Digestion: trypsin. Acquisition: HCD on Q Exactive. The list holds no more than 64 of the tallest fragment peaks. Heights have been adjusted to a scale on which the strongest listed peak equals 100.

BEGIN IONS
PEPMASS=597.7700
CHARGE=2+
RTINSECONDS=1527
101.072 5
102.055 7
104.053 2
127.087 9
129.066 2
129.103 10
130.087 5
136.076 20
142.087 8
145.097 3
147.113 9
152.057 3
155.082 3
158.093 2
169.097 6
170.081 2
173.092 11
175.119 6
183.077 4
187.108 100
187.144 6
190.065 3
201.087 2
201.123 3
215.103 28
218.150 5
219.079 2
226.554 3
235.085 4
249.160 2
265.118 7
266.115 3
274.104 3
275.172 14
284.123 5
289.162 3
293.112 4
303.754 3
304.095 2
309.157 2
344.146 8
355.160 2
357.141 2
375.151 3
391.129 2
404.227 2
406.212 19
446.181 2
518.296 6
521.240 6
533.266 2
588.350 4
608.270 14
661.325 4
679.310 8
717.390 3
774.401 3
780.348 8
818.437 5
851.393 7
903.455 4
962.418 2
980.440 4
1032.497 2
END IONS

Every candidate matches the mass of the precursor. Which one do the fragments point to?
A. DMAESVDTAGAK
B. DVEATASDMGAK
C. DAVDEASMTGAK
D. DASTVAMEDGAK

It is B, DVEATASDMGAK. Ion matches (b and y): 3 for A, 11 for B, 3 for C and 5 for D.

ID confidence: 99%
Annotation:
| m/z | ion |
|---|---|
| 101.07 | int(GA-CO) |
| 102.06 | immonium E |
| 104.05 | immonium M |
| 129.07 | int(GA) |
| 129.10 | y1-H2O |
| 130.09 | y1-NH3 |
| 145.10 | int(AT-CO) |
| 147.11 | y1 |
| 155.08 | int(AT-H2O) |
| 173.09 | int(AT) |
| 183.08 | int(EA-H2O) |
| 187.11 | a2 |
| 201.09 | int(EA) |
| 201.12 | y2-NH3 |
| 215.10 | b2 |
| 218.15 | y2 |
| 274.10 | int(ASD) |
| 275.17 | y3 |
| 304.10 | int(DMG) |
| 344.15 | b3 |
| 375.15 | int(TASD) |
| 391.13 | int(SDMG) |
| 406.21 | y4 |
| 521.24 | y5 |
| 608.27 | y6 |
| 679.31 | y7 |
| 851.39 | y9 |
| 962.42 | y10-H2O |
| 980.44 | y10 |